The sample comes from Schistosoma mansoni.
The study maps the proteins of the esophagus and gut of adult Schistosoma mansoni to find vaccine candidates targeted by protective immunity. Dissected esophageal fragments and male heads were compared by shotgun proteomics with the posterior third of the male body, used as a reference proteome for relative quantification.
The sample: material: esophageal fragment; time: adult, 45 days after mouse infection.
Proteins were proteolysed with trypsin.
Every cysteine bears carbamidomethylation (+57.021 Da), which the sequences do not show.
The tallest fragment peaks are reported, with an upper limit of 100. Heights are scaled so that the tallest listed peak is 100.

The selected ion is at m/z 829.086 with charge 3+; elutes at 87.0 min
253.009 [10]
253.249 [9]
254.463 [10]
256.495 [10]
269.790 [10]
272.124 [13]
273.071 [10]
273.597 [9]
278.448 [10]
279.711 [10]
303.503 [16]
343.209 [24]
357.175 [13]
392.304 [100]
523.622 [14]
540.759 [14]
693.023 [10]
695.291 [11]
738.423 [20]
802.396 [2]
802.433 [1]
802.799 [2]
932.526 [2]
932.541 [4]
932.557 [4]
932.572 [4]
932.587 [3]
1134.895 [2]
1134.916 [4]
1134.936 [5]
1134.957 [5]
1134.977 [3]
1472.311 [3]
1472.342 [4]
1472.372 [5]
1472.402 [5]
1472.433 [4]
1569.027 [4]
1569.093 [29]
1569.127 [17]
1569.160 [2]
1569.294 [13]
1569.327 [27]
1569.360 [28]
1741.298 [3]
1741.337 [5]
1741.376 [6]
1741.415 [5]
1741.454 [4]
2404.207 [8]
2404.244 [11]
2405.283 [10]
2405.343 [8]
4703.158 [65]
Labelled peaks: 343.21: y3; 802.43: y7; 272.12: b3; 738.42: y7-CH4SO
Peptide matches:
1. GVDLDQLLDMNLDQIAQLM(+15.99)PAR - 0.55